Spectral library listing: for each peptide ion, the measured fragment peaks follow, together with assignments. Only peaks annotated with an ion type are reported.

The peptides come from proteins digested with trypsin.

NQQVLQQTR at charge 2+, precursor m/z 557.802
158.093 15 y1-NH3
175.119 50 y1
215.116 10 a2
225.098 7 b2-H2O
226.082 29 b2-NH3
243.108 44 b2
276.167 10 y2
354.141 10 b3-NH3
371.168 33 b3
386.212 7 y3-H2O
404.223 15 y3
470.238 8 b4
491.775 9 y8-H2O++
515.252 11 y4-NH3
532.282 62 y4
645.367 100 y5
744.440 66 y6
855.472 13 y7-NH3
872.493 78 y7
983.532 10 y8-NH3
Match probability: 99%

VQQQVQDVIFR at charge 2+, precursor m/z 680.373
120.080 55 immonium F
175.119 99 y1
228.133 100 b2
322.190 30 y2
356.193 45 b3
534.339 43 y4
557.804 38 y9-H2O++
777.421 74 y6
876.495 89 y7
1004.556 60 y8
1132.614 89 y9
Match probability: 99%

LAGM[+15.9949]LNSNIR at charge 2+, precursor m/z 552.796
157.134 56 a2
158.092 19 y1-NH3
175.119 97 y1
185.129 42 b2
242.149 27 b3
288.201 14 y2
489.278 20 y4
603.316 60 y5
716.404 100 y6
856.460 67 y8-CH4SO
866.469 40 b9-CH4SO
920.467 23 y8
927.501 23 y9-CH4SO
Match probability: 99%